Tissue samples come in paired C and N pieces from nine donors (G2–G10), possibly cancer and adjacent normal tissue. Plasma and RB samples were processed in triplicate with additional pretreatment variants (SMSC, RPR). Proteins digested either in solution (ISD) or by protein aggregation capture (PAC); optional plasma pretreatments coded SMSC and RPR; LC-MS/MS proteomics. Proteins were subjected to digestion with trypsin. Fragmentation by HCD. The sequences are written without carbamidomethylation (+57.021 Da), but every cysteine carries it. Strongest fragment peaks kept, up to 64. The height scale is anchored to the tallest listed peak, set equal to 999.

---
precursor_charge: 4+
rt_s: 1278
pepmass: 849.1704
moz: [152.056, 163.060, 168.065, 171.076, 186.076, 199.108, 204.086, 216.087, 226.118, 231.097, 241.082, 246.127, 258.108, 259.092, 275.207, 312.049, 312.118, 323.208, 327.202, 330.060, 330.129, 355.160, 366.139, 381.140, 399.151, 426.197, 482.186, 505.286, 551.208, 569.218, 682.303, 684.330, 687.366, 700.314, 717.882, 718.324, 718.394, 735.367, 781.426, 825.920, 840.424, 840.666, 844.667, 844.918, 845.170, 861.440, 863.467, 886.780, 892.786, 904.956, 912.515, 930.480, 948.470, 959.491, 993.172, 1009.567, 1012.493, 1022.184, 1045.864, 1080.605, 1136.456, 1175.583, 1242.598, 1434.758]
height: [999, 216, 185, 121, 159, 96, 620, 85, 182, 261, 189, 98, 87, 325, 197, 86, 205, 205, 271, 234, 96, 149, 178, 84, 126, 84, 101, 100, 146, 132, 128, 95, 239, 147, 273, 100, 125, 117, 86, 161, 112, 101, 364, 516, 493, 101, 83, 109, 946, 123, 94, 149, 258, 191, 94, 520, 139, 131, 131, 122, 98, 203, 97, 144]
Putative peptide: EEASTSLPTKPTQGASSASEPQEAPPKPAEDKK
Est. probability: 99%
Mods: none
Theoretical neutral mass: 3392.6583 Da
Precursor error: -1.7 ppm
Matched intensity: 64%
Backbone bonds with an ion: 18 of 32
Order not shown by the fragments: P8-K10, P11-Q13, G14-A15, S19-E20, P21-E23, P26-K27, P28-D31
Assigned peaks: 892.79 (y26+++), 1009.57 (y9), 844.92 (precursor-NH3++++), 845.17 (precursor-NH3++++ isotope), 844.67 (precursor-H2O++++), 259.09 (b2), 717.88 (y13++), 327.20 (internal PTK), 231.10 (a2), 948.47 (y18++), 687.37 (y6), 323.21 (internal PPK), 312.12 (b3-H2O), 1175.58 (y23++), 275.21 (y2), 959.49 (y28+++), 241.08 (b2-H2O), 226.12 (internal PQ), 825.92 (y15++), 355.16 (internal EPQ), 930.48 (y27+++), 700.31 (b7-H2O), 1434.76 (y13), 1012.49 (y20++), 1045.86 (y31+++), 1022.18 (y30+++), 399.15 (b4-H2O), 904.96 (y17++), 1080.61 (y10), 861.44 (y16++), 718.32 (b7), 505.29 (y9++), 330.13 (b3), 199.11 (internal PT), 912.52 (y8), 993.17 (y29+++), 258.11 (internal QE), 426.20 (internal PQEA)